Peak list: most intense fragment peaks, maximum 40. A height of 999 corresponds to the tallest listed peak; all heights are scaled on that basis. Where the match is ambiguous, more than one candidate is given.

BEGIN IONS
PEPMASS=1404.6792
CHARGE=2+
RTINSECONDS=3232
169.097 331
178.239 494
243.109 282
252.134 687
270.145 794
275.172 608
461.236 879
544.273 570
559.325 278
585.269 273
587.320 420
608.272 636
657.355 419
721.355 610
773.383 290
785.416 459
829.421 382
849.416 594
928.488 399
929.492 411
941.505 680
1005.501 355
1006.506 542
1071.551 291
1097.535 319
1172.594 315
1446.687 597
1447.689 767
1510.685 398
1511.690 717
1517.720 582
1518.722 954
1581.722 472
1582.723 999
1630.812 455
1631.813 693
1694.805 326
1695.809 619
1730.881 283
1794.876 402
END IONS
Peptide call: GEPATFGLNQVIAGW[Dioxidation]TEGVQLM[Oxidation]GEGAK
Certainty: 0.35
Peak assignments:
252.13 → internal PAT-H2O
270.15 → internal PAT
275.17 → y3
461.24 → y5
544.27 → y6-CH4SO
585.27 → b6-H2O
587.32 → internal PATFGL
608.27 → y6
657.36 → y7-CH4SO
721.36 → y7
773.38 → b8
785.42 → y8-CH4SO
849.42 → y8
941.51 → y10-CH4SO
1005.50 → y10
1097.54 → b11-NH3
1446.69 → y14-CH4SO
1447.69 → y14-CH4SO isotope
1510.69 → y14
1511.69 → y14 isotope
1517.72 → y15-CH4SO
1518.72 → y15-CH4SO isotope
1581.72 → y15
1630.81 → y16-CH4SO
1631.81 → y16-CH4SO isotope
1694.81 → y16
1695.81 → y16 isotope

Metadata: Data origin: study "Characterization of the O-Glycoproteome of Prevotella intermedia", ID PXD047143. Sample from Prevotella intermedia ATCC 25611 = DSM 20706. Peptides were produced with trypsin as the protease. MS/MS on Orbitrap Fusion Lumos, fragmentation by HCD.